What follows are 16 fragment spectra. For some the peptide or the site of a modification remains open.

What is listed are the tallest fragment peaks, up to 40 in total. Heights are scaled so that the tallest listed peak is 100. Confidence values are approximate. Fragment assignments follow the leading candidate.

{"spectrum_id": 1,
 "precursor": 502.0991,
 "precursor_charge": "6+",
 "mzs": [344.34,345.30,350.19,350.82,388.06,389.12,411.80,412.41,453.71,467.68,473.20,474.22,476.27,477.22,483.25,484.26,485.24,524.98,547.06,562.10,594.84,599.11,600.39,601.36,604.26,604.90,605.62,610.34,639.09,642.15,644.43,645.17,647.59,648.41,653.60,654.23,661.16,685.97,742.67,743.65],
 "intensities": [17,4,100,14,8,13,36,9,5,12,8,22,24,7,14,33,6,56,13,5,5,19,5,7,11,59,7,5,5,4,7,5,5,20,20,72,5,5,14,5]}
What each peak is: no ion series assigned
Peptide call: unidentified
Neutral mass: 3006.551 Da

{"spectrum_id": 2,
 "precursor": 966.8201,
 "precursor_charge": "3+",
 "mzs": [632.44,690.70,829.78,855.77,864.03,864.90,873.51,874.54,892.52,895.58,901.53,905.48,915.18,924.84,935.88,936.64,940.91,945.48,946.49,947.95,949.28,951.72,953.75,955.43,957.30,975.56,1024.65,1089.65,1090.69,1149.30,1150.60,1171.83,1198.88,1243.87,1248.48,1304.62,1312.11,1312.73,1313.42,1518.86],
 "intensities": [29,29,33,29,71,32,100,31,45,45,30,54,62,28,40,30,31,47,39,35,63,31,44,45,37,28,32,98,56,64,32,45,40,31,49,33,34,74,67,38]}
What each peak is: no ion series assigned
Peptide call: not identified
Neutral mass: 2897.438 Da

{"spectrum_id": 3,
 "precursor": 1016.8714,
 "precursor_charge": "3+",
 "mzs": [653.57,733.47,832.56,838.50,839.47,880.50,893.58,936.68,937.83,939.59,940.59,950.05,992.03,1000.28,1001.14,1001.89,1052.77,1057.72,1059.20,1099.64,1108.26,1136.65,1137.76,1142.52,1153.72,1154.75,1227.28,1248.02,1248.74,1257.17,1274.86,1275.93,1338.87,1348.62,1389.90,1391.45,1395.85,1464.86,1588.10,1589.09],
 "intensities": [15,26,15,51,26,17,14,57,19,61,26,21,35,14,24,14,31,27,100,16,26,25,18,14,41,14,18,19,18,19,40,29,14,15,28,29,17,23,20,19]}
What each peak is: no ion series assigned
Peptide call: unidentified
Neutral mass: 3047.592 Da

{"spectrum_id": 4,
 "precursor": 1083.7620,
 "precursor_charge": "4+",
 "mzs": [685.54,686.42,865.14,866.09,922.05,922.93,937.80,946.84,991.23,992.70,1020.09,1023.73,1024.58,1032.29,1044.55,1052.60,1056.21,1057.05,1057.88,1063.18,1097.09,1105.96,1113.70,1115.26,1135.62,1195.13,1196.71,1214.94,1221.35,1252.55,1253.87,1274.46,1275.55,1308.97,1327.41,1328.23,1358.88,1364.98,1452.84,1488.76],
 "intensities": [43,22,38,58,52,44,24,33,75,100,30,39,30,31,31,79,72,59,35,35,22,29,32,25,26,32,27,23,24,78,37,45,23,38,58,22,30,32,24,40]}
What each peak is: no ion series assigned
Peptide call: not identified
Neutral mass: 4331.019 Da

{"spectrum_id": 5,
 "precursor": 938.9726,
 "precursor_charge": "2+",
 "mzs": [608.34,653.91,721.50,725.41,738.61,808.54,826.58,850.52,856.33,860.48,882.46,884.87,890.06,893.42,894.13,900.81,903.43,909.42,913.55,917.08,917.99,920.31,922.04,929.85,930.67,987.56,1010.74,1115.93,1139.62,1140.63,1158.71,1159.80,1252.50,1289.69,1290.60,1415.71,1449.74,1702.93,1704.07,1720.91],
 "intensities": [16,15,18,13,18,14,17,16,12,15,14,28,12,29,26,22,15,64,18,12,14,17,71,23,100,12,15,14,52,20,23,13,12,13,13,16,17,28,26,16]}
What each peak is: {"738.61": "y5", "653.91": "y10^2", "882.46": "y14^2", "1010.74": "b9", "1139.62": "b10 +E", "1252.50": "b11 +L", "1415.71": "b12 +Y", "1702.93": "b14 +MR", "608.34": "y4-NH3", "721.50": "y5-NH3", "850.52": "y6-NH3", "987.56": "y7-NH3", "1158.71": "y9-NH3", "1289.69": "y10-NH3", "1449.74": "y11-NH3", "1140.63": "b10+i", "1159.80": "y9-NH3+i", "1290.60": "y10-NH3+i", "1704.07": "b14+i"}
Peptide call: ILALC(+57.02)MGNHELYMRR [0.99]
Calculated monoisotopic mass: 1875.9270 Da
Neutral mass: 1875.931 Da

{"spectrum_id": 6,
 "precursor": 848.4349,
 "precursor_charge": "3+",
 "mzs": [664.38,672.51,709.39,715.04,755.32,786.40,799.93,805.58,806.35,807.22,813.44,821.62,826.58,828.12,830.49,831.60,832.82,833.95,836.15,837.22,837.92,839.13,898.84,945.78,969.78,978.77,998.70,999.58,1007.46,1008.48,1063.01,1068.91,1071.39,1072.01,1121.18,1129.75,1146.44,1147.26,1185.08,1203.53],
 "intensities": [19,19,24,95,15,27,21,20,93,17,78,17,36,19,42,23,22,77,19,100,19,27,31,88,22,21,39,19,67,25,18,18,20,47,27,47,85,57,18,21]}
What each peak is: no ion series assigned
Peptide call: no reliable match
Neutral mass: 2542.283 Da

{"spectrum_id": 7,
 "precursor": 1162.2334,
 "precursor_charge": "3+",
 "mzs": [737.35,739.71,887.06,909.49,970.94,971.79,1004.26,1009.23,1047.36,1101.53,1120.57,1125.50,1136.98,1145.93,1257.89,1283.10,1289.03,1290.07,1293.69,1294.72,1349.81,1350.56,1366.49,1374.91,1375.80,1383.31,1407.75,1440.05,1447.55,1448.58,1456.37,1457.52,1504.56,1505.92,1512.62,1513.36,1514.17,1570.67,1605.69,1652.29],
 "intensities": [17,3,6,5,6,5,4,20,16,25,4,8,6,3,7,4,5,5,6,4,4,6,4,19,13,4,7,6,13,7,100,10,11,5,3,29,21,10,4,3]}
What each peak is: no ion series assigned
Peptide call: unidentified
Neutral mass: 3483.678 Da

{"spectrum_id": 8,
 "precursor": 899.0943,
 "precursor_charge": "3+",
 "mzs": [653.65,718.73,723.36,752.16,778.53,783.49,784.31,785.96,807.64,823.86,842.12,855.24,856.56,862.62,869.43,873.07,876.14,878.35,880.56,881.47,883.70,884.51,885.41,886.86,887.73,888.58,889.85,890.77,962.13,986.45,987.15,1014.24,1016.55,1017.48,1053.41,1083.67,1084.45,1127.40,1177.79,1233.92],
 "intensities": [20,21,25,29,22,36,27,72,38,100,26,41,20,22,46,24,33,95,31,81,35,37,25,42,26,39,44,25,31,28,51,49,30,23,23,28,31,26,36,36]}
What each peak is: no ion series assigned
Peptide call: none found
Neutral mass: 2694.261 Da

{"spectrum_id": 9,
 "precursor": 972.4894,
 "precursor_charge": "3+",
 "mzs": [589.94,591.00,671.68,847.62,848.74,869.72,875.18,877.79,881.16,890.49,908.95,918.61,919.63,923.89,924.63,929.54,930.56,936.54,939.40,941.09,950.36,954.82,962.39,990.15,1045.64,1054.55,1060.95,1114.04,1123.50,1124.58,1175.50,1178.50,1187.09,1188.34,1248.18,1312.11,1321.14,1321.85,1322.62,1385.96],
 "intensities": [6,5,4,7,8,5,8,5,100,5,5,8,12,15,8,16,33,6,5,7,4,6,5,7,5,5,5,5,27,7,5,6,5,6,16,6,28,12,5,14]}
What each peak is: no ion series assigned
Peptide call: unknown
Neutral mass: 2914.446 Da

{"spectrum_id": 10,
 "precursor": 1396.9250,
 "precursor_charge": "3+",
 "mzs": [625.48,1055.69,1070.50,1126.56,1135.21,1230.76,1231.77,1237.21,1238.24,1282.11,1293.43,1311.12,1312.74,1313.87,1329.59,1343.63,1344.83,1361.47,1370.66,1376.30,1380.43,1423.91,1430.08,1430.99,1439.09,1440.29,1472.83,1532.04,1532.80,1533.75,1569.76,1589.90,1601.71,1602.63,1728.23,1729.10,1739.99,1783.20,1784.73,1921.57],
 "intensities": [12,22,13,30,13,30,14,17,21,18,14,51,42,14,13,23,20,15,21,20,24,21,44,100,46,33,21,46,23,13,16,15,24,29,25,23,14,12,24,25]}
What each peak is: no ion series assigned
Peptide call: no confident match
Neutral mass: 4187.753 Da

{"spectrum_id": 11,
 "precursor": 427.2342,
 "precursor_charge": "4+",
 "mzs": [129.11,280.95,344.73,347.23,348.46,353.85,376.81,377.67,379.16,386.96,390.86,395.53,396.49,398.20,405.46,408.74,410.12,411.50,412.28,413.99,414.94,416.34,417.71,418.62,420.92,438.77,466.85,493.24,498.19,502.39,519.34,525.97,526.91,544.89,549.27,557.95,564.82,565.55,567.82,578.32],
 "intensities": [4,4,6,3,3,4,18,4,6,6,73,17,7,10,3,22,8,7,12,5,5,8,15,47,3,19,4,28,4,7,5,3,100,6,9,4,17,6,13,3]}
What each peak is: no ion series assigned
Peptide call: unassigned
Neutral mass: 1704.908 Da

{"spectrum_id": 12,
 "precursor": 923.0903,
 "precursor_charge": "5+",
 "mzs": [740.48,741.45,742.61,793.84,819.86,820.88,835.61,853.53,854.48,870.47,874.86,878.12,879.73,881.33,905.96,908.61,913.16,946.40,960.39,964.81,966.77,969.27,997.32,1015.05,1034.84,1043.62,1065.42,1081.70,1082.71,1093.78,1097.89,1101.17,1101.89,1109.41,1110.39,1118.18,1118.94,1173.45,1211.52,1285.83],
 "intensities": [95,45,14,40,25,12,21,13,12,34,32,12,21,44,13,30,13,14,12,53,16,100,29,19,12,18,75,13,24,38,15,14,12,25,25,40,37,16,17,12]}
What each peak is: no ion series assigned
Peptide call: unknown
Neutral mass: 4610.415 Da

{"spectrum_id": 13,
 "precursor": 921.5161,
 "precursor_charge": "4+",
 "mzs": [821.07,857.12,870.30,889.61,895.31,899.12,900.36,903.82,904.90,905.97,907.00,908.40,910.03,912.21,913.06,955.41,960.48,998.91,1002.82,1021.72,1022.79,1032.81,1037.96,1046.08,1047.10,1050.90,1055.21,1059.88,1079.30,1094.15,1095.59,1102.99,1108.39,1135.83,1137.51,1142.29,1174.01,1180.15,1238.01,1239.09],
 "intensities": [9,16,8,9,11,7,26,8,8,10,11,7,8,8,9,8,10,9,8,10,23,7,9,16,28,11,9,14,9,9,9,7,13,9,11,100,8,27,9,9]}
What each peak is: no ion series assigned
Peptide call: unidentified
Neutral mass: 3682.035 Da

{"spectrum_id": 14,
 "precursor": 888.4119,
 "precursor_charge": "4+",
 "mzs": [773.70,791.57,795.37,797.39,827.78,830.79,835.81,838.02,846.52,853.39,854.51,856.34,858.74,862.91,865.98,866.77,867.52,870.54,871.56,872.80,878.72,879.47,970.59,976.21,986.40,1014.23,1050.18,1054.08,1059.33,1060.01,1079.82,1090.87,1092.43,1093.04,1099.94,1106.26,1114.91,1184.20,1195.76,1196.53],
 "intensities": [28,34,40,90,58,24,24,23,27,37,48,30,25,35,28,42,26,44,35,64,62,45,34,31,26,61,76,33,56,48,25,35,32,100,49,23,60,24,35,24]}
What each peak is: no ion series assigned
Peptide call: no peptide assigned
Neutral mass: 3549.618 Da

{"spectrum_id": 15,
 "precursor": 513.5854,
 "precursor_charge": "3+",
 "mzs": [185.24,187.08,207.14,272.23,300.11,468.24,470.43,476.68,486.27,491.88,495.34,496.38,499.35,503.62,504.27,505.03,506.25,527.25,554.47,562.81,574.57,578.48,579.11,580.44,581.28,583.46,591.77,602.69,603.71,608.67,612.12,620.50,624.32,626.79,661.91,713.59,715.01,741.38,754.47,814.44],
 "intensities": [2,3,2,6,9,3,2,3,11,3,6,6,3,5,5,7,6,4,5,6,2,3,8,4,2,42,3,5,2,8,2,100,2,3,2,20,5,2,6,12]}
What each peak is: no ion series assigned
Peptide call: unknown
Neutral mass: 1537.734 Da

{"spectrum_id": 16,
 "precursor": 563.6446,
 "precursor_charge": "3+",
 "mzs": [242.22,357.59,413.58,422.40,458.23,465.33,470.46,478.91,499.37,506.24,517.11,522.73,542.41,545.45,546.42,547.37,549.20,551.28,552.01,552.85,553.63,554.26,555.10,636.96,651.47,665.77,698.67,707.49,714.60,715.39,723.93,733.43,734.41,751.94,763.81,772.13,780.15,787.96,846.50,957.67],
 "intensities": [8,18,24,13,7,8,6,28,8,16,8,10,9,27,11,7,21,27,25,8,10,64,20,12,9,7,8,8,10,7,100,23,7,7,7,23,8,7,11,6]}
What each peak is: no ion series assigned
Peptide call: no reliable match
Neutral mass: 1687.912 Da

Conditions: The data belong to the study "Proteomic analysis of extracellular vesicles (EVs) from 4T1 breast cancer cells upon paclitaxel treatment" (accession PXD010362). Source species: Mus musculus. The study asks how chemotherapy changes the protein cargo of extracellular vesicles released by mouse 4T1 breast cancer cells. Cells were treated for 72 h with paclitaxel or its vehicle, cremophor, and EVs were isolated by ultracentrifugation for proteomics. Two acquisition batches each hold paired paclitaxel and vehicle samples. Instrument: LTQ Orbitrap Elite. Fragment m/z values are accurate only to about 0.5.